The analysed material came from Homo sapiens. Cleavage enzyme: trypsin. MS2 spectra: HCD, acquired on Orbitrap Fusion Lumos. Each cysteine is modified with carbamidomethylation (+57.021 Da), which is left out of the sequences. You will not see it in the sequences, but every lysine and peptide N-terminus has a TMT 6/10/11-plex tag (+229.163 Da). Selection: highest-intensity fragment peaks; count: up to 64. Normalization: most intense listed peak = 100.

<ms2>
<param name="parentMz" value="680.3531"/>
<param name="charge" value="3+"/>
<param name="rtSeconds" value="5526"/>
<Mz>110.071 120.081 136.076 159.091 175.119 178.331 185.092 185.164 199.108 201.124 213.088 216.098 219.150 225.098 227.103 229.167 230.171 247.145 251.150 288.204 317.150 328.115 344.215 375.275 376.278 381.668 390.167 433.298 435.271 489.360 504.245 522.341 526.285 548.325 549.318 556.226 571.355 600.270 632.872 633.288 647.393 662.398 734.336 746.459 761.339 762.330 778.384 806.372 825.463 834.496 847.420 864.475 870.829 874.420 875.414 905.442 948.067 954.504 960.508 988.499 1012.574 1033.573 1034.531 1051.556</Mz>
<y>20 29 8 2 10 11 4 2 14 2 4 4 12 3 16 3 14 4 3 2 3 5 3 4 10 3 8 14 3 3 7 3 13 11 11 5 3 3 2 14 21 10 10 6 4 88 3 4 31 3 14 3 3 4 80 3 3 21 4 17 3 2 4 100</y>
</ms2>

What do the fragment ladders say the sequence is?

Neutral mass 2038.037 Da (precursor m/z 680.3531, 3+).

The y-ion series, read from the C-terminus, with a start of 19.018 (water plus a proton):
y1 175.119: +156.101 = R
y2 288.204: +113.085 = L/I
y3 435.271: +147.067 = F
y4 549.318: +114.047 = N
y5 662.398: +113.080 = L/I
y6 825.463: +163.065 = Y
y7 954.504: +129.041 = E
y8 1051.556: +97.052 = P
From the final y ion to the whole peptide (MH+): 987.49 = residues not identified by this step

b series, reading in from the N-terminus, initial value a proton (1.007):
b1 344.215: +343.208 = N with the terminal +229.16
b2 504.245: +160.030 = C(+57.02)
b3 633.288: +129.043 = E
b4 762.330: +129.042 = E
b5 875.414: +113.084 = L/I
b6 988.499: +113.085 = L/I

This spectrum was matched to NCEELIPEYLNFIR, which has a computed mass of 2038.040 Da. Telling L from I takes more than these masses.

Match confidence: almost certain, 99%
Annotated peaks: 1051.556 y8, 762.330 b4, 875.414 b5, 825.463 y6, 120.081 F immonium, 954.504 y7, 988.499 b6, 227.103 internal PE, 199.108 internal PE-CO, 230.171 tag ion, 633.288 b3, 847.420 a5, 526.285 y8++, 549.318 y4, 734.336 a4, 662.398 y5, 175.119 y1, 390.167 internal PEY, 136.076 Y immonium, 504.245 b2, 960.508 a6, 1034.531 y8-NH3, 344.215 b1, 435.271 y3, 288.204 y2